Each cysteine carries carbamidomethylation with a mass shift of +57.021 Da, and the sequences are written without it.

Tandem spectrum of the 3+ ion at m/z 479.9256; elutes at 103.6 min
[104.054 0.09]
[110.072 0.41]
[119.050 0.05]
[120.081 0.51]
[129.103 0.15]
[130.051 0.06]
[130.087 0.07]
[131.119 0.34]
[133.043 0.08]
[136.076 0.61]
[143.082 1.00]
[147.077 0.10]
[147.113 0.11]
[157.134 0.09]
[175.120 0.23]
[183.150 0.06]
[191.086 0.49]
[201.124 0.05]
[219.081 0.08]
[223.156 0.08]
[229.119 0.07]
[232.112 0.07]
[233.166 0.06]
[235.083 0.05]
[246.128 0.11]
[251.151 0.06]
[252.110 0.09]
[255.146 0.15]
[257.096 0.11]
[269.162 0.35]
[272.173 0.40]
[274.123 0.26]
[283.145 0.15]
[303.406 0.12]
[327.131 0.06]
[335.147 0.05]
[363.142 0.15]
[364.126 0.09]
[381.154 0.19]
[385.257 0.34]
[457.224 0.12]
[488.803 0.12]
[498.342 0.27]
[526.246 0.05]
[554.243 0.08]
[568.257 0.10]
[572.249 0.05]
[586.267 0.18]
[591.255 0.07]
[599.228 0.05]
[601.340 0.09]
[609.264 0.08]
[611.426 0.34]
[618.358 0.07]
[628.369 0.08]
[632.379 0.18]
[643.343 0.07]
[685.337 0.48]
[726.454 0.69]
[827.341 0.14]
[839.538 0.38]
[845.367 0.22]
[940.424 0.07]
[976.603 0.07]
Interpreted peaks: y1 at 175.120 | y2 at 272.173 | y3 at 385.257 | y4 at 498.342 | y5 at 611.426 | y6 at 726.454 | y7 at 839.538 | y8 at 976.603 | y8++ at 488.803 | b2 at 219.081 | b5 at 599.228 | b7 at 827.341 | b8 at 940.424 | y2-NH3 at 255.146 | y10-H2O++ at 601.340 | a2 at 191.086 | internal-ENH-H2O at 363.142 | internal-ENH at 381.154 | imm. M at 104.054 | imm. H at 110.072
Assignment: SMENHIDLIIPR, probability 0.99
Modified residues: none | Formula: C62H104N18O19S | Error: +7.2 ppm | Matched intensity: 41% | Cleavages seen: 9 of 11 | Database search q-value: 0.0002 | From protein: Delta-1-pyrroline-5-carboxylate synthase (P5CS, Q9VNW6) | Taxon: Drosophila melanogaster | Measured neutral mass: 1436.755 Da

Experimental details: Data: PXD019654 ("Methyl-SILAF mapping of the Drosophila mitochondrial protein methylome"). Taxonomy: Drosophila melanogaster. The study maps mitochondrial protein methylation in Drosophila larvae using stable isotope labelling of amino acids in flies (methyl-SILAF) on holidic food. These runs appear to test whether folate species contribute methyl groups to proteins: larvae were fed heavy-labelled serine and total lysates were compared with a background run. The proteins had been digested by trypsin. Fragmentation was carried out by HCD.